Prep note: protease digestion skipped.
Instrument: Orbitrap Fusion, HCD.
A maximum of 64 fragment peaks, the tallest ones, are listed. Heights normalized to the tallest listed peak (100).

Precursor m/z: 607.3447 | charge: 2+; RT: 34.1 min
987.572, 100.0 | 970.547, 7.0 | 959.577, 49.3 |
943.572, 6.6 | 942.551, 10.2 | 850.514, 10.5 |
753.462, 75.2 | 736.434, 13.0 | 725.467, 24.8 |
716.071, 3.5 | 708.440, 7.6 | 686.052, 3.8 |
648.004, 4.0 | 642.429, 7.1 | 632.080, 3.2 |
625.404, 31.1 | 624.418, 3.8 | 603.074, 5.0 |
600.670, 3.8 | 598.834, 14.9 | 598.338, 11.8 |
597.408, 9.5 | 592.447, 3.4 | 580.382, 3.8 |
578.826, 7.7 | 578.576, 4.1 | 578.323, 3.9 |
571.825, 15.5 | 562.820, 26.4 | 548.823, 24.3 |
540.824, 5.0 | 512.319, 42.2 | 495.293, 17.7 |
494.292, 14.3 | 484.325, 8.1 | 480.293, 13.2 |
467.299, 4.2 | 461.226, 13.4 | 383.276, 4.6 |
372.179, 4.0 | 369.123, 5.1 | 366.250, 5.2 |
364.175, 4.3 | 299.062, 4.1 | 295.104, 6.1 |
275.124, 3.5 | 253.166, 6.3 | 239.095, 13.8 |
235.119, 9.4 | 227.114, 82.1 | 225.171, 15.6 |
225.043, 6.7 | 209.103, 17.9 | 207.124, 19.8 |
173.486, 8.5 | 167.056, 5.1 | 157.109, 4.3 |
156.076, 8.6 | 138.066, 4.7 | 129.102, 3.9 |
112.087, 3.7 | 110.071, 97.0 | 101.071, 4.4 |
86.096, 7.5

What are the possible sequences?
{"RILEIQPHHA": "confident, 99%"}

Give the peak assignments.
987.572 b8
110.071 H immonium
227.114 y2
753.462 b6
959.577 a8
512.319 b4
625.404 b5
562.820 b9²⁺
725.467 a6
207.124 internal PH-CO
209.103 y2-H2O
495.293 b4-NH3
598.834 prec-NH3²⁺
494.292 b8²⁺
461.226 y4
736.434 b6-NH3
598.338 prec-H2O²⁺
850.514 b7
597.408 a5
235.119 internal PH
484.325 a4
86.096 L/I immonium
970.547 b8-NH3
253.166 b2-NH3
366.250 b3-NH3
383.276 b3
101.071 Q immonium
364.175 y3
372.179 internal PHH
112.087 R-NH3 immonium
275.124 internal HH